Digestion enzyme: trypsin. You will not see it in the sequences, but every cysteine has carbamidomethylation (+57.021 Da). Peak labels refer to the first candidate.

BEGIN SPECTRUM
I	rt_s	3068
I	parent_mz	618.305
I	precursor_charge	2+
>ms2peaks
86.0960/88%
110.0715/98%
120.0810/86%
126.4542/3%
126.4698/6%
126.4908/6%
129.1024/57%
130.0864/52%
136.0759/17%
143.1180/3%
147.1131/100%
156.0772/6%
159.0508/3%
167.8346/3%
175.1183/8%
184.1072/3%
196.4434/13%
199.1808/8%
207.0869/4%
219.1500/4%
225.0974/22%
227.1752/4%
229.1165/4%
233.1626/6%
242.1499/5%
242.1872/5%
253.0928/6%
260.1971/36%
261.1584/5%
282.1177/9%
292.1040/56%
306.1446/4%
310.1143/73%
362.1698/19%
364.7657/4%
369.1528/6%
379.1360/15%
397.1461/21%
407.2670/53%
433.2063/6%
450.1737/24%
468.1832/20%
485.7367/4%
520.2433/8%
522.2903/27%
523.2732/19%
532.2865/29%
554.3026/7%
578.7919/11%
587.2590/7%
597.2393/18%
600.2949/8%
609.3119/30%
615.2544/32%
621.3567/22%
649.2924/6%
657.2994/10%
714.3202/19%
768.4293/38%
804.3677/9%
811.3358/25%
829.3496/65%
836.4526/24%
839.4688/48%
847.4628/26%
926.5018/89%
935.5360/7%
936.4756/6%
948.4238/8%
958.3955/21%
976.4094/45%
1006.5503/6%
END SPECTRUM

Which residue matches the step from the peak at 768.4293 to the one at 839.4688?
Observed difference: 71.0395. Matching residue: alanine (A). Residue mass: 71.0371.

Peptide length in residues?
11 amino acid residues.

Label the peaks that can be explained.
{"86.0960": "imm. L/I", "110.0715": "imm. H", "120.0810": "imm. F", "129.1024": "y1-H2O", "130.0864": "y1-NH3", "147.1131": "y1", "207.0869": "int. HS-H2O", "225.0974": "int. HS", "233.1626": "int. FL-CO", "242.1872": "y2-H2O", "253.0928": "int. DH", "260.1971": "y2", "261.1584": "int. FL", "282.1177": "a3", "292.1040": "b3-H2O", "306.1446": "int. SAF", "310.1143": "b3", "362.1698": "int. FVD", "369.1528": "a4", "379.1360": "b4-H2O", "397.1461": "b4", "407.2670": "y3", "433.2063": "int. AFVD", "450.1737": "b5-H2O", "468.1832": "b5", "522.2903": "y4", "523.2732": "y9-H2O++", "532.2865": "y9++", "587.2590": "a6", "597.2393": "b6-H2O", "615.2544": "b6", "621.3567": "y5", "714.3202": "b7", "768.4293": "y6", "811.3358": "b8-H2O", "829.3496": "b8", "839.4688": "y7", "926.5018": "y8", "948.4238": "a9", "958.3955": "b9-H2O", "976.4094": "b9"}

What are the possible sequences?
GDHSAFVDFLK, 99%

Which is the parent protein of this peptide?
NmrA-like domain-containing protein (SMACR_07474, A0A8S8ZJ84), residues 257 to 267.

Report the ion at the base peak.
m/z 147.1131 = y1; the last residue (K), charge 1+.

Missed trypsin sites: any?
No, none.

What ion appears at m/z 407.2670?
The signal at m/z 407.2670 corresponds to y3, namely the last 3 residues (FLK), charge 1+.